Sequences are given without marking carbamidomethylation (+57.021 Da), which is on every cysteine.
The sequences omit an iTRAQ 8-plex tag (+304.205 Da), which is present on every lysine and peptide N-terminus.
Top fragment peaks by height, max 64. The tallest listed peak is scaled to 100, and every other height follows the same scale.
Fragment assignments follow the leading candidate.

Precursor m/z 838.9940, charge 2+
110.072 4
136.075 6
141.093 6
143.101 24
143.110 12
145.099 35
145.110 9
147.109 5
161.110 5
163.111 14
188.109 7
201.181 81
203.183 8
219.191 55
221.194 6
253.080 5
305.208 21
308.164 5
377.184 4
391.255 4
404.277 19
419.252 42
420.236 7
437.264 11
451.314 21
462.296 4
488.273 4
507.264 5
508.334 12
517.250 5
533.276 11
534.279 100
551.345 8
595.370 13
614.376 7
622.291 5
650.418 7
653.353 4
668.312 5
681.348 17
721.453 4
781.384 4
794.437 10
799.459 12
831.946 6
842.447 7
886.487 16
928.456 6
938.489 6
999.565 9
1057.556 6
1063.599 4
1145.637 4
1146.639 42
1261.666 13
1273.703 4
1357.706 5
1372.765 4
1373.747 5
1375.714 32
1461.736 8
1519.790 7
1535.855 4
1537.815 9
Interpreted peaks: 136.075 Imm-Y, 305.208 cleaved tag, 404.277 b1, 451.314 y1, 551.345 b2, 614.376 y2, 650.418 b3, 721.453 b4, 1063.599 b7, 1273.703 y8
Possible sequences: {"VFVANLDYK": 0.90}
PTMs: only the fixed ones
Explained intensity: 12%
Bond coverage: 6 of 8
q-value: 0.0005
From protein: Myelinprotein expression factor (C7M84_020322, A0A3R7LQP9)
Organism: Penaeus vannamei
Order taken from the database: N5-D7

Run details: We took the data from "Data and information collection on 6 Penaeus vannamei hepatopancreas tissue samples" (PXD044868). The specimen is from Penaeus vannamei. Sample conditions: material: hepatopancreas; treatment: white spot syndrome virus infection; time: 12 h post infection. Proteolysis was carried out with trypsin. The instrument used was Q Exactive HF.